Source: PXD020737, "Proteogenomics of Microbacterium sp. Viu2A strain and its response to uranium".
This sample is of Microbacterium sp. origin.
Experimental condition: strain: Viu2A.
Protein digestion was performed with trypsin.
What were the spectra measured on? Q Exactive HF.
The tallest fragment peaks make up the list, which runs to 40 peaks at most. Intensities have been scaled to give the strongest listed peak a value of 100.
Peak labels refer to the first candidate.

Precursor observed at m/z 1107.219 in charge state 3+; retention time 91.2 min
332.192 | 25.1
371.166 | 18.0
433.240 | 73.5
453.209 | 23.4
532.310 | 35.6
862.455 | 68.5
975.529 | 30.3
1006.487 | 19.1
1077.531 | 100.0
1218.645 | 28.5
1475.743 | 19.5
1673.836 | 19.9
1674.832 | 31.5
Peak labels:
332.192: y(4)
433.240: y(5) +T
532.310: y(6) +V
862.455: y(9) +QAM
975.529: y(10) +I
1673.836: y(16)
1006.487: b(9)
1077.531: b(10) +A
371.166: int. QQN
1674.832: y(16) 13C
First choice: AGFKPDVQYAPASNTVAEQQNQIQAMVTGGAK, fairly confident, 90%
Modifications: none
Monoisotopic mass: 3318.6303 Da
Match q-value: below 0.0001
Measured neutral mass: 3318.635 Da
Order not shown by the fragments: A1-Y9, P11-V16, A17-Q22, Q24-M26, G29-K32